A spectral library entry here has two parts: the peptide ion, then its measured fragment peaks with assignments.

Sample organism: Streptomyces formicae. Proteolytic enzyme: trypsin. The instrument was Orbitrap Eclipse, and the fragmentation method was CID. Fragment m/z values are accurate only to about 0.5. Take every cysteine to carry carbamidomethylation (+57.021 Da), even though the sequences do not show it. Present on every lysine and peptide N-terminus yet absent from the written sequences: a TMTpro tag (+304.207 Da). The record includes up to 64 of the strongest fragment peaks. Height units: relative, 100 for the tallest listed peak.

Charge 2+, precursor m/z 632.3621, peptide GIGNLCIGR
230.15 (4%)
303.23 (8%)
362.25 (9%) b1
380.24 (7%)
414.77 (4%)
451.42 (10%)
460.49 (4%)
475.05 (4%)
475.37 (12%) b2
488.35 (3%) y4-NH3
505.25 (7%) y4
550.68 (4%)
554.18 (3%)
577.89 (4%)
579.31 (3%)
579.76 (4%)
583.25 (6%)
583.63 (3%)
586.82 (15%)
597.19 (10%)
605.75 (6%)
606.35 (4%)
611.25 (13%)
612.59 (3%)
614.24 (5%)
614.68 (4%)
618.23 (4%)
620.26 (5%)
623.36 (40%) p-H2O++
623.92 (27%)
646.22 (5%)
646.55 (6%) b4
671.33 (4%)
671.81 (6%)
672.22 (4%)
755.85 (5%)
759.51 (14%) b5
789.48 (24%) y7
809.39 (4%)
813.43 (3%)
828.57 (6%)
902.52 (7%)
919.54 (19%) b6
959.48 (4%)
961.57 (9%)
1031.49 (4%)
1032.58 (12%) b7
1034.60 (17%)
1089.60 (13%) b8
1091.50 (3%)
1102.63 (11%)
1103.64 (47%)
1104.53 (22%)
1104.99 (3%)
1105.62 (24%)
1106.61 (77%)
1107.57 (65%)
1107.98 (3%)
1108.62 (100%)
1109.60 (47%)
1110.54 (3%)
1132.57 (3%)
1136.56 (4%)
1138.64 (3%)
Chance of being right: 99%

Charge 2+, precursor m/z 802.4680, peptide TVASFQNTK
341.23 (5%)
406.24 (15%) b1
451.31 (14%) y1
487.38 (7%) b2-H2O
505.39 (14%) b2
526.37 (4%)
552.40 (10%) y2
576.45 (24%) b3
631.89 (27%)
632.42 (81%)
663.45 (13%) b4
666.45 (15%) y3
709.41 (6%)
730.98 (8%)
744.37 (5%)
744.97 (92%)
749.92 (6%)
762.34 (5%)
766.35 (5%)
767.04 (6%)
767.56 (7%)
770.46 (6%)
771.62 (4%)
775.88 (6%)
776.37 (5%)
777.37 (6%) y4-NH3
777.80 (9%)
779.79 (6%)
780.47 (12%)
781.04 (8%)
781.54 (8%)
782.06 (5%)
784.46 (27%)
785.02 (5%)
785.50 (8%)
787.40 (4%)
792.64 (5%)
793.50 (31%) p-H2O++
794.09 (44%)
810.40 (5%) b5
876.26 (6%)
938.57 (11%) b6
941.55 (16%) y5
1028.64 (30%) y6
1050.77 (4%)
1051.68 (8%)
1052.59 (13%) b7
1099.62 (31%) y7
1153.58 (12%) b8
1198.76 (23%) y8
1262.96 (5%)
1263.81 (12%)
1299.78 (7%)
1374.81 (15%)
1428.77 (7%)
1429.77 (6%)
1442.82 (6%)
1443.81 (19%)
1444.82 (7%)
1445.86 (7%)
1446.86 (100%)
1447.83 (39%)
1448.82 (26%)
1449.85 (23%)
Chance of being right: 99%

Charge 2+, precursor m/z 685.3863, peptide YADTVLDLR
271.14 (3%) y2-NH3
288.20 (47%) y2
403.17 (2%) y3
418.14 (3%)
451.28 (7%)
468.22 (4%) b1
491.24 (4%)
517.41 (3%)
539.32 (3%) b2
548.23 (2%)
548.79 (2%)
613.34 (3%)
632.39 (5%)
633.15 (3%)
633.49 (2%)
634.33 (3%)
641.36 (2%)
644.98 (4%)
645.46 (4%)
650.36 (3%)
653.83 (5%)
654.45 (36%) b3
655.30 (5%) b3 isotope
659.04 (5%)
663.31 (3%)
667.07 (5%)
667.66 (6%)
668.49 (2%)
674.01 (2%)
676.38 (7%)
676.69 (3%)
716.44 (18%) y6
717.43 (2%) y6 isotope
733.47 (4%)
738.48 (5%)
746.48 (9%)
747.49 (7%)
748.46 (4%)
769.85 (3%)
792.68 (3%)
826.42 (2%) a5
853.40 (4%)
854.45 (5%) b5
902.54 (5%) y8
940.60 (2%)
949.49 (3%) b6-H2O
950.37 (3%)
952.54 (4%)
967.50 (7%) b6
1072.63 (3%)
1073.60 (4%)
1082.60 (100%) b7
1083.52 (10%) b7 isotope
1140.70 (5%)
1195.70 (4%) b8
1208.66 (6%)
1209.71 (14%)
1210.62 (7%)
1211.68 (7%)
1212.69 (18%)
1213.71 (8%)
1214.55 (4%)
1214.87 (5%)
1215.71 (9%)
Chance of being right: 99%

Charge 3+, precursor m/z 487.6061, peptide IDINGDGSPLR
313.62 (2%)
321.20 (3%)
322.68 (2%)
323.60 (10%)
324.17 (2%)
342.13 (2%)
351.14 (4%)
380.76 (14%) b4++
381.30 (2%)
382.29 (3%)
383.04 (2%)
385.26 (31%) y3
386.17 (5%) y3 isotope
390.64 (10%)
391.19 (3%)
399.17 (5%)
399.74 (2%)
400.26 (7%)
400.81 (3%)
408.17 (7%) y8++
408.65 (4%)
409.21 (14%) b5++
409.79 (3%)
418.31 (5%) b1
437.69 (2%)
451.21 (2%)
455.69 (7%)
456.22 (2%)
457.70 (7%)
458.24 (8%)
461.48 (3%)
464.72 (2%) y9++
466.80 (15%) b6++
467.38 (2%)
469.33 (2%)
469.78 (3%)
470.15 (3%)
472.31 (5%) y4
475.88 (100%)
476.78 (2%)
481.65 (49%) p-H2O+++
507.30 (4%)
516.25 (5%)
521.19 (10%)
521.80 (2%)
524.91 (3%)
529.41 (30%) y5
530.30 (15%)
530.83 (3%)
533.34 (23%) b2
534.30 (3%) b2 isotope
538.92 (13%) b8++
626.29 (2%)
644.35 (14%) y6
645.42 (3%) y6 isotope
646.47 (16%) b3
647.41 (3%) b3 isotope
663.45 (9%)
683.40 (4%)
701.38 (11%) y7
760.39 (5%) b4
780.37 (2%)
799.51 (3%) b5-H2O
815.38 (2%) y8
Chance of being right: 99%

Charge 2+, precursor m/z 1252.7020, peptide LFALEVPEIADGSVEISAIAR
390.26 (2%) a1
418.28 (8%) b1
517.32 (2%) y5
565.38 (7%) b2
566.42 (2%) b2 isotope
630.48 (2%) y6
636.41 (11%) b3
637.42 (4%) b3 isotope
749.49 (11%) b4
750.47 (4%) b4 isotope
759.43 (2%) y7
861.45 (3%)
878.65 (38%) y17++ or b5
879.59 (23%)
880.51 (3%)
949.64 (3%) a6
950.62 (2%)
977.62 (48%) b6
978.61 (31%) b6 isotope
979.68 (5%)
1002.58 (24%) y10
1003.52 (20%) y10 isotope
1004.55 (4%)
1117.66 (2%) y11
1121.52 (2%)
1130.57 (7%)
1161.55 (4%)
1171.15 (2%)
1180.16 (3%)
1184.20 (2%)
1188.65 (7%) y12
1189.67 (7%)
1193.06 (7%)
1193.41 (2%)
1203.73 (4%) b8
1204.25 (2%)
1204.77 (3%)
1301.66 (3%) y13
1302.65 (7%)
1316.89 (4%) b9
1317.73 (3%) b9 isotope
1373.90 (2%)
1375.70 (3%)
1444.85 (3%)
1502.81 (9%) b11
1503.83 (17%)
1510.78 (3%) y15-NH3
1527.83 (47%) y15
1528.83 (100%)
1529.86 (19%)
1561.76 (4%)
1626.88 (9%) y16
1627.84 (24%)
1628.91 (4%)
1632.87 (4%)
1756.00 (4%) y17
1756.98 (16%)
1757.80 (3%)
1868.92 (3%) y18
1869.92 (12%)
1870.98 (3%)
1940.06 (3%) y19
1941.02 (7%)
1942.11 (2%)
Chance of being right: 99%